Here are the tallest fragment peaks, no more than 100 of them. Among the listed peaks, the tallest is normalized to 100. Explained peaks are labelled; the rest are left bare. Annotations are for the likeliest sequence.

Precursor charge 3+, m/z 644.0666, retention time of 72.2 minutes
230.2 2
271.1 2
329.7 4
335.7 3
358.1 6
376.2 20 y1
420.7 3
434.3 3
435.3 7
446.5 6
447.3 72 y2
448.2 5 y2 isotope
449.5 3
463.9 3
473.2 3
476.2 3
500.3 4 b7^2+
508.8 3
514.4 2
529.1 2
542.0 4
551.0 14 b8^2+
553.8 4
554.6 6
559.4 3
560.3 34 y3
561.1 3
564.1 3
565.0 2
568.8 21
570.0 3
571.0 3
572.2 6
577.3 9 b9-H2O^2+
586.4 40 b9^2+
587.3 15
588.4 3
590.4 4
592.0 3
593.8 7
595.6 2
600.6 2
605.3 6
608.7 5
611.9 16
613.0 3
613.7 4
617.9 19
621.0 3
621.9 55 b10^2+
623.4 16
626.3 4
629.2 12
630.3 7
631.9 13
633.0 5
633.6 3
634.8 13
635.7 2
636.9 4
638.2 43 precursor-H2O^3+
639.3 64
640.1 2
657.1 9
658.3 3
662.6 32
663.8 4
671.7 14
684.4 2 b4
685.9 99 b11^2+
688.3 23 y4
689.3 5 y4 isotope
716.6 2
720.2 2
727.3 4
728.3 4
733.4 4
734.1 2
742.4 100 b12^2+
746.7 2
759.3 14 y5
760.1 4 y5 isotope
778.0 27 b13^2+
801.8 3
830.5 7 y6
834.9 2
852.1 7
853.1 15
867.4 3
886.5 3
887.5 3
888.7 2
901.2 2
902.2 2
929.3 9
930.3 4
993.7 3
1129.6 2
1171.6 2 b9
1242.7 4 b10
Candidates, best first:
* [TMT6plex]-RGLQITTTAAQIAK[TMT6plex] (prob. 99%)
Calculated monoisotopic mass: 1929.1777 Da | Mass error: +0.1 ppm | Intensity explained: 54% | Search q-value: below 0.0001 | Species: Mus musculus | Order not shown by the fragments: R1-Q4, I5-T7

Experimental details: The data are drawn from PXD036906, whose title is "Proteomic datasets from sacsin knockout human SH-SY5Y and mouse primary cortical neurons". Material from Mus musculus was analysed. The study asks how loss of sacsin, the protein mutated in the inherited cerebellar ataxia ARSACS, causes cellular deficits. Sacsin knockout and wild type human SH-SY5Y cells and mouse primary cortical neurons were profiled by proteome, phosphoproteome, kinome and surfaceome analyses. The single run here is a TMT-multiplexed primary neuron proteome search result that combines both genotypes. Proteins were digested with trypsin. Precursors were fragmented using CID. Fragments were measured at unit resolution, so match them within 0.5 m/z.